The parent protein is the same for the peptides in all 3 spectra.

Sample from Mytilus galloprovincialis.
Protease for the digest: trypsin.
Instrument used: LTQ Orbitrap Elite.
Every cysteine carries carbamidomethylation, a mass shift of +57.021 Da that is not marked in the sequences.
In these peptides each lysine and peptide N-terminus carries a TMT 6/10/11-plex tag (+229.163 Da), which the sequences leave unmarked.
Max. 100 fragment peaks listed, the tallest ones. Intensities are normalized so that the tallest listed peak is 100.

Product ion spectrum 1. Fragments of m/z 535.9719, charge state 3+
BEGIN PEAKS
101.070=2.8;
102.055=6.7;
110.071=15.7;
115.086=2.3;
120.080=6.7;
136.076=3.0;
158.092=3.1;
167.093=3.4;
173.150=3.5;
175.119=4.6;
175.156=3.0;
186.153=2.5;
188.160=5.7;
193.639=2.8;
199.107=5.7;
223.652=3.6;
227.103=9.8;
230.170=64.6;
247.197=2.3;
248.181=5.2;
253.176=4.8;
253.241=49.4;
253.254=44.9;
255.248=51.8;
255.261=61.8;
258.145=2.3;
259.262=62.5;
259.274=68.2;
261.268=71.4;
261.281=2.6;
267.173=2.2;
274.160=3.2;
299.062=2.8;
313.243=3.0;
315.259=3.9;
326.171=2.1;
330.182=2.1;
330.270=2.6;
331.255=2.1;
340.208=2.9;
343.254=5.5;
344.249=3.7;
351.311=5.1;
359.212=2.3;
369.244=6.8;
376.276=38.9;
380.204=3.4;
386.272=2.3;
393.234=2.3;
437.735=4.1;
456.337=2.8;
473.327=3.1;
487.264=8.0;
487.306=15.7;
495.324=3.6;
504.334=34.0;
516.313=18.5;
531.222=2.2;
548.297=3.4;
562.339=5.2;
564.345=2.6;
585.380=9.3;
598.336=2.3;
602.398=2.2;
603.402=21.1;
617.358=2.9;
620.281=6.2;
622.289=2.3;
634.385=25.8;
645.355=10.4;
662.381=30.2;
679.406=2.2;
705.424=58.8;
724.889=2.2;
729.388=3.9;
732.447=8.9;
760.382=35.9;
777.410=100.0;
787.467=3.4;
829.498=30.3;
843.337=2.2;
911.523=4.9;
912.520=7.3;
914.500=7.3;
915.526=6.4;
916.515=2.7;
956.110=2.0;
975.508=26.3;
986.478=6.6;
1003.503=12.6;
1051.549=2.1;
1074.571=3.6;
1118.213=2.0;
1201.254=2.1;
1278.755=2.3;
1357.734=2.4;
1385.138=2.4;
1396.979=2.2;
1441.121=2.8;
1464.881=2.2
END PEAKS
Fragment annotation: 376.276 = y1 +K | 504.334 = y2 +Q | 603.402 = y3 +V | 732.447 = y4 +E | 829.498 = y5 +P | 386.272 = b1 +R | 193.639 = b1^2 | 267.173 = b2^2 +F | 662.381 = b3 +E | 777.410 = b4 +D | 437.735 = b5^2 +P | 1003.503 = b6 +E | 487.306 = y2-NH3 | 516.313 = b2-NH3 | 645.355 = b3-NH3 | 760.382 = b4-NH3 | 380.204 = b4-H2O^2 | 986.478 = b6-NH3 | 634.385 = a3 | 975.508 = a6 | 326.171 = internal PEV | 101.070 = immonium Q | 102.055 = immonium E | 120.080 = immonium F | 230.170 = cleaved tag
Interpretation: RFEDPEVQK
Certainty: almost certain
Alternatives: nothing close

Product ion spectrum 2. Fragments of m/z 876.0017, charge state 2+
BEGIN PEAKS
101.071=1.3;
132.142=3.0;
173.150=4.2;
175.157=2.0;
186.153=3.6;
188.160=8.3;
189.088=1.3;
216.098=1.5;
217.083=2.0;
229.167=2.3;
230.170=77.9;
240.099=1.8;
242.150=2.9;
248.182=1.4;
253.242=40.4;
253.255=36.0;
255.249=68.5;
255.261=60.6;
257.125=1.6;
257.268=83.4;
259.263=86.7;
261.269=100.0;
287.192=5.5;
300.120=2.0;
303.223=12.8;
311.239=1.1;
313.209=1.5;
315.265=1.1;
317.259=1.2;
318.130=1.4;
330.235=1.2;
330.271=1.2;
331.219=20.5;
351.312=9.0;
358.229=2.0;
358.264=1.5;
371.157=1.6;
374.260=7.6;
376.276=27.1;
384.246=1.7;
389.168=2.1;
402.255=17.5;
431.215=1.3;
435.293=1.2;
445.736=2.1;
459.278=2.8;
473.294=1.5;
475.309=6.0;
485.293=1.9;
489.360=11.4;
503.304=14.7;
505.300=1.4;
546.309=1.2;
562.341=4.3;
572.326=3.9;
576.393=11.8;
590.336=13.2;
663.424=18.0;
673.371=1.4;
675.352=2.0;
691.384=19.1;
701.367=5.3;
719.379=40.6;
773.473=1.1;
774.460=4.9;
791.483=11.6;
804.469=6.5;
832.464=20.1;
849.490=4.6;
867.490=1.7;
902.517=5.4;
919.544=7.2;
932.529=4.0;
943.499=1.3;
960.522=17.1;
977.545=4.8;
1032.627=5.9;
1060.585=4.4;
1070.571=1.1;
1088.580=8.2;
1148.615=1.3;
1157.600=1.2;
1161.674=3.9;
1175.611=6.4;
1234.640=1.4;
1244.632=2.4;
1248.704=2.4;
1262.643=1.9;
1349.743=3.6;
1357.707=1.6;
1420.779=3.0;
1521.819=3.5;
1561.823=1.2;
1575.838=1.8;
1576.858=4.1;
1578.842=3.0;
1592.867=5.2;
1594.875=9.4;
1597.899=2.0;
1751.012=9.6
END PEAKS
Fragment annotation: 376.276 = y1 +K | 489.360 = y2 +L | 576.393 = y3 +S | 663.424 = y4 +S | 791.483 = y5 +Q | 919.544 = y6 +Q | 1032.627 = y7 +L | 1161.674 = y8 +E | 1248.704 = y9 +S | 1349.743 = y10 +T | 1420.779 = y11 +A | 331.219 = b1 +T | 402.255 = b2 +A | 503.304 = b3 +T | 590.336 = b4 +S | 719.379 = b5 +E | 832.464 = b6 +L | 960.522 = b7 +Q | 1088.580 = b8 +Q | 1175.611 = b9 +S | 1262.643 = b10 +S | 358.264 = y1-H2O | 773.473 = y5-H2O | 774.460 = y5-NH3 | 902.517 = y6-NH3 | 384.246 = b2-H2O | 485.293 = b3-H2O | 572.326 = b4-H2O | 701.367 = b5-H2O | 943.499 = b7-NH3 | 1070.571 = b8-H2O | 1157.600 = b9-H2O | 1244.632 = b10-H2O | 1357.707 = b11-H2O | 303.223 = a1 | 374.260 = a2 | 475.309 = a3 | 562.341 = a4 | 691.384 = a5 | 804.469 = a6 | 932.529 = a7 | 1060.585 = a8 | 867.490 = precursor-NH3^2 | 300.120 = internal TSE-H2O | 318.130 = internal TSE | 389.168 = internal ATSE | 431.215 = internal TSEL | 101.071 = immonium Q | 230.170 = cleaved tag
Interpretation: TATSELQQSSLK
Certainty: almost certain
Alternatives: nothing close

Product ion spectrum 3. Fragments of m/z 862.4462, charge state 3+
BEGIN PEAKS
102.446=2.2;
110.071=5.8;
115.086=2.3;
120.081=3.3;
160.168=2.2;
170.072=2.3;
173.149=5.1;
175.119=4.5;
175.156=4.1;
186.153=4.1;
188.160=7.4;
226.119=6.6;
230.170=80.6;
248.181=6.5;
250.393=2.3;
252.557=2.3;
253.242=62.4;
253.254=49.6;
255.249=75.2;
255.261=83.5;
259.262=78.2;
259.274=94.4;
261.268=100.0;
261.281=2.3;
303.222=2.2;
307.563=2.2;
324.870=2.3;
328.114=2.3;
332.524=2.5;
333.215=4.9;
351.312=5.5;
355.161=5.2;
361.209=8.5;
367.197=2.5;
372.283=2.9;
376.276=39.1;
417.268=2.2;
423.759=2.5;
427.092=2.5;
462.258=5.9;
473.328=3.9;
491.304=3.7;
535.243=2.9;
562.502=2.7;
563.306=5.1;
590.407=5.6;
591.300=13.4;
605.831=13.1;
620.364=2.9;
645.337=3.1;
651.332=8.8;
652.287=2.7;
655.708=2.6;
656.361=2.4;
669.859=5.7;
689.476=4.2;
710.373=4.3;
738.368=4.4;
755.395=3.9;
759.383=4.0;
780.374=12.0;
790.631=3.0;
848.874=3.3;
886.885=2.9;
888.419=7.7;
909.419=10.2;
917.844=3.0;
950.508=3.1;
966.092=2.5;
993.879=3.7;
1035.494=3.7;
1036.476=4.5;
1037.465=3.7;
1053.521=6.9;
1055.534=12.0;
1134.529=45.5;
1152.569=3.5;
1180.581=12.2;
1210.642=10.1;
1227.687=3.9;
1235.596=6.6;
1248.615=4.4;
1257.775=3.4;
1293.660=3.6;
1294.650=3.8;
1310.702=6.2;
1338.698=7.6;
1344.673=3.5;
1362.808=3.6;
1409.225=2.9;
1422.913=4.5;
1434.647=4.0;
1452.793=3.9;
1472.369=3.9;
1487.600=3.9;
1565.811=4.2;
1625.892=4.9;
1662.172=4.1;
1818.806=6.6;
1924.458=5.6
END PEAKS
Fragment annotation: 376.276 = y1 +K | 491.304 = y2 +D | 651.332 = y3 +C | 780.374 = y4 +E | 909.419 = y5 +E | 1037.465 = y6 +Q | 1134.529 = y7 +P | 361.209 = b1 +M | 462.258 = b2 +T | 591.300 = b3 +E | 738.368 = b4 +F | 1210.642 = b6 +KD | 605.831 = b6^2 | 1338.698 = b7 +Q | 669.859 = b7^2 | 1053.521 = y13-H2O^2 | 333.215 = a1 | 563.306 = a3 | 710.373 = a4 | 120.081 = immonium F | 230.170 = cleaved tag
Interpretation: MTEFKDQLPQEECDK
Certainty: almost certain
Alternatives: nothing close
Probable second peptide in the scan: TNAENEFVTIK, charge 2, m/z 862.49; its peaks: 590.407 = y3 | 645.337 = b4 | 689.476 = y4 | 759.383 = b5 | 888.419 = b6 | 1035.494 = b7

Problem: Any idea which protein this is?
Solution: Molecular chaperone DnaK (MGAL_10B029984, A0A8B6FW92).

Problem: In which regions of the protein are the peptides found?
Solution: RFEDPEVQK (125-133), MTEFKDQLPQEECDK (594-608), TATSELQQSSLK (633-644).

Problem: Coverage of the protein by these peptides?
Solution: 5% (36 of 695 residues).